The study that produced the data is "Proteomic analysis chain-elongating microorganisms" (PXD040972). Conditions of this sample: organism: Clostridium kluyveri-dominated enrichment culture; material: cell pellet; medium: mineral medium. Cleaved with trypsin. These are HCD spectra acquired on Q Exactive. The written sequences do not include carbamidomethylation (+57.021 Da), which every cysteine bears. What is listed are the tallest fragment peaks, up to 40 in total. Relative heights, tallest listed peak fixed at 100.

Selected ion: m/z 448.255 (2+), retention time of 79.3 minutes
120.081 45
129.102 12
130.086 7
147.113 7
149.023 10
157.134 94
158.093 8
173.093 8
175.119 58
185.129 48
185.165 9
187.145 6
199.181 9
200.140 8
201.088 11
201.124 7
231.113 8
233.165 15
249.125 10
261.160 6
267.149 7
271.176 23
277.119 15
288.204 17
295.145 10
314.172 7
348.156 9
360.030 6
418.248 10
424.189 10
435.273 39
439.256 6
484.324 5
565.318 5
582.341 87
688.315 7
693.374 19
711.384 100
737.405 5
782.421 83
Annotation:
m/z 175.12: y1+ +R
m/z 288.20: y2+ +I
m/z 435.27: y3+ +F
m/z 582.34: y4+ +F
m/z 711.38: y5+ +E
m/z 782.42: y6+ +A
m/z 185.13: b2+ +LA
m/z 314.17: b3+ +E
m/z 158.09: y1-NH3+
m/z 271.18: y2-NH3+
m/z 418.25: y3-NH3+
m/z 565.32: y4-NH3+
m/z 693.37: y5-H2O+
m/z 157.13: a2+
m/z 173.09: internal AE-CO
m/z 201.09: internal AE
m/z 233.17: internal FI-CO
m/z 249.13: internal EF-CO
m/z 261.16: internal FI
m/z 267.15: internal FF-CO
m/z 277.12: internal EF
m/z 295.15: internal FF
m/z 348.16: internal AEF
m/z 424.19: internal EFF
m/z 120.08: F immonium
Assignment: LAEFFIR, probability 99%
Chemical formula: C44H66N10O10 | Calculated mass: 894.4963 Da | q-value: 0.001 | Measured neutral mass: 894.495 Da | Residues the ladder does not order: none